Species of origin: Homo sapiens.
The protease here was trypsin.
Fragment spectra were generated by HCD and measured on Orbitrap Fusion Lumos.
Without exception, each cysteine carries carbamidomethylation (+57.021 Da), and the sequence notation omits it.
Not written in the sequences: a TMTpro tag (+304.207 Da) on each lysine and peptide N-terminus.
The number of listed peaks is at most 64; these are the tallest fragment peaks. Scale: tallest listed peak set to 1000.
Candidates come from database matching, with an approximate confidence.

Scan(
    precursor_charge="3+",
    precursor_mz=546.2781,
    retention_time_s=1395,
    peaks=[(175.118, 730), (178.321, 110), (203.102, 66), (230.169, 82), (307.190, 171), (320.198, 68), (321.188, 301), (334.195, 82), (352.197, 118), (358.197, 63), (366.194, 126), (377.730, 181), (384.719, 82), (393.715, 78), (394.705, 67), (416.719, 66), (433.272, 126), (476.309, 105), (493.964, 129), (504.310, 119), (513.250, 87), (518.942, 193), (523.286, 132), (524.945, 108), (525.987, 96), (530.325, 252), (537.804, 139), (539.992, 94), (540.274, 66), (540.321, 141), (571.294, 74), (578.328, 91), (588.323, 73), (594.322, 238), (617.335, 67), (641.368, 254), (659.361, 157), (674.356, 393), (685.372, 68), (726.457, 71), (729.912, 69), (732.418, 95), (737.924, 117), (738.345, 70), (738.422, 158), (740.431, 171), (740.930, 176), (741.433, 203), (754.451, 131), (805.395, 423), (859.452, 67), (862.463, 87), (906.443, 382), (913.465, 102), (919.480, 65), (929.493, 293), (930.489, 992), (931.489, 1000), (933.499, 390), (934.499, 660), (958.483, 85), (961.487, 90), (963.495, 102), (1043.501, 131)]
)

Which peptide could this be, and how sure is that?
  M(+15.99)AAHTMGNATVGR | very high

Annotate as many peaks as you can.
y_1 at 175.118; b_4^2+ at 366.194; b_5^2+ at 416.719; y_10-H2O^2+ at 513.250; b_2 at 523.286; p-CH4SO^3+ at 524.945; b_3-CH4SO at 530.325; p-H2O^3+ at 540.274; b_3 at 594.322; y_6 at 617.335; y_7 at 674.356; y_8 at 805.395; y_9 at 906.443; y_10 at 1043.501